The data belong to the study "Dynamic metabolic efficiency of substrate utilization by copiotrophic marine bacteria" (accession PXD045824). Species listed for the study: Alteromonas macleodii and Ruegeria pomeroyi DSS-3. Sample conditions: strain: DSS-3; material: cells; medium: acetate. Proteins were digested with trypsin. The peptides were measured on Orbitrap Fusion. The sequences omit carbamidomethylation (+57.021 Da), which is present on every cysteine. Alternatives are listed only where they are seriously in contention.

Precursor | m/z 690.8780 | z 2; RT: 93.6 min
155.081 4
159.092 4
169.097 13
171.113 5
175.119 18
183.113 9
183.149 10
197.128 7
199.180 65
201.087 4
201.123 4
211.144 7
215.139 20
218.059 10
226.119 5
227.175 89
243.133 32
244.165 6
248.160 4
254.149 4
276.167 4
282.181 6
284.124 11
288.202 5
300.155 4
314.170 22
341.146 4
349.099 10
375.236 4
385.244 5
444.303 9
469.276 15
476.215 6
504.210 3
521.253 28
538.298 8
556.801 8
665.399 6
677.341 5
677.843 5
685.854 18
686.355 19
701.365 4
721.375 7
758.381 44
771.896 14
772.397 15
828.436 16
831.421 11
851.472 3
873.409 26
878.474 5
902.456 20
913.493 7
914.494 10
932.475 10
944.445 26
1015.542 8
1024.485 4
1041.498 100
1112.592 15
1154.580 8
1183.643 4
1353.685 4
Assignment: LLIPADGYYVTR - 0.99
Elemental formula: C65H101N15O18
Explained intensity: 55%
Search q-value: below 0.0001
From protein: Cys/Met metabolism PLP-dependent enzyme family protein (SPO3344, Q5LN68)
Residues: 87-98
Observed mass: 1379.741 Da
Peak labels: [(1041.498, "y9"), (227.175, "b2"), (199.180, "a2"), (758.381, "y6"), (521.253, "y9 2+"), (944.445, "y8"), (873.409, "y7"), (175.119, "y1"), (169.097, "int. PA"), (284.124, "int. PAD"), (183.149, "int. IP-CO"), (183.113, "int. VT-H2O"), (538.298, "y4"), (1154.580, "y10"), (211.144, "int. IP"), (282.181, "int. IPA"), (375.236, "y3"), (701.365, "y5"), (276.167, "y2"), (341.146, "int. PADG"), (201.123, "int. VT"), (504.210, "int. PADGY")]